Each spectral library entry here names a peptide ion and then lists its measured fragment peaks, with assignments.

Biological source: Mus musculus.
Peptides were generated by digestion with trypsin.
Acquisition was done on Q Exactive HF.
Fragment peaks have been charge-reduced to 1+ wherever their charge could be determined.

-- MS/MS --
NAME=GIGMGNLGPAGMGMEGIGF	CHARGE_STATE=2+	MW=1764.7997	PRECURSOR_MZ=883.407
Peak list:
143.118/34 (a2+)
159.091/13
161.074/7 (internal-GM-CO)
166.086/67 (y1+)
171.112/24 (b2+)
177.102/19
187.071/6 (internal-EG)
189.069/19 (internal-GM)
200.139/6 (a3+)
223.107/100 (y2+)
226.118/20 (internal-GPA)
228.133/37 (b3+)
237.123/5
243.134/7
254.149/5
259.092/6
261.090/9 (internal-ME)
283.175/9
298.138/4
318.111/18 (internal-GME)
375.132/20 (internal-GMEG)
382.170/7
389.180/5
414.179/9 (internal-PAGMG)
442.217/6
460.220/19
473.216/9
488.249/5
506.174/9
513.212/29 (b6-NH3+)
522.257/5 (y5+)
584.228/6
625.312/21 (b7-H2O+)
626.294/37 (b7-NH3+)
643.321/4 (b7+)
681.301/7
683.317/31 (b8-NH3+)
692.303/7 (y7-H2O+)
713.271/5
715.374/5
729.489/5
731.284/34
762.376/15
788.304/22
816.375/6
818.366/7
844.364/4
851.413/5 (b10-NH3+)
901.390/13
1039.468/24 (b12-NH3+)
1056.497/17 (b12+)
1066.464/11 (y11+)
1096.484/7 (b13-NH3+)
1113.512/29 (b13+)
1123.489/14 (y12+)
1178.577/5
1217.676/14
1227.536/9 (b14-NH3+)
1244.558/11 (b14+)
1356.584/6 (b15-NH3+)
1373.591/4 (b15+)
1413.603/65 (b16-NH3+)
1430.619/93 (b16+)
1806.678/5
Est. probability: 99%